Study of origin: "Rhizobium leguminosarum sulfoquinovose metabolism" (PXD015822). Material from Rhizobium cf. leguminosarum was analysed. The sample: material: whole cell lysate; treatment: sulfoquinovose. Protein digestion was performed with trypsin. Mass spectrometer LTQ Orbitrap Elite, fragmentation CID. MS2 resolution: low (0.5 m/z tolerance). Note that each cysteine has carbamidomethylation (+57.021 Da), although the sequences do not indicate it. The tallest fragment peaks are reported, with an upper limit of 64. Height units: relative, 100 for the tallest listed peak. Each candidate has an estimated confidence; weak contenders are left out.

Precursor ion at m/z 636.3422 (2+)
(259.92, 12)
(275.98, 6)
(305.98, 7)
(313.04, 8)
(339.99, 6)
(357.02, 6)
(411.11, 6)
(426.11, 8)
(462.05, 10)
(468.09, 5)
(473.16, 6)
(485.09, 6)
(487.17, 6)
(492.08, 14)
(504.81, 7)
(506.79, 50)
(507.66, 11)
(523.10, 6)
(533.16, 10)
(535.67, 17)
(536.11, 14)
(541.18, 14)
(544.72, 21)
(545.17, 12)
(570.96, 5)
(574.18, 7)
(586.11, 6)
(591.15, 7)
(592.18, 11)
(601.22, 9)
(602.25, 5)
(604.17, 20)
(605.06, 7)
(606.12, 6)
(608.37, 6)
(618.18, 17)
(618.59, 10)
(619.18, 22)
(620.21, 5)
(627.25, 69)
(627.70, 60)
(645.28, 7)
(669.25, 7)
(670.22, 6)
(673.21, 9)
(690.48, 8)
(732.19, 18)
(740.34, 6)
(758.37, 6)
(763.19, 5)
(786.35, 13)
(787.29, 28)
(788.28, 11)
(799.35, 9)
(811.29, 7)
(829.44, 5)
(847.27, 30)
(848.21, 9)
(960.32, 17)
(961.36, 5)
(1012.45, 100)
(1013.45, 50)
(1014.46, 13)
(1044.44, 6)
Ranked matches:
1. MKPELAELANR (prob. 99%)
Molecular formula: C54H94N16O17S
Calculated mass: 1270.6704 Da
Matched intensity: 37%
Measured neutral mass: 1270.670 Da
Annotation: b2 (259.92) | b3-NH3 (339.99) | b3 (357.02) | b4-H2O (468.09) | y4 (473.16) | y9^2+ (506.79) | precursor-H2O^2+ (627.25) | y6 (673.21) | y7 (786.35) | b7 (799.35) | y9 (1012.45) | y9 M+1 (1013.45)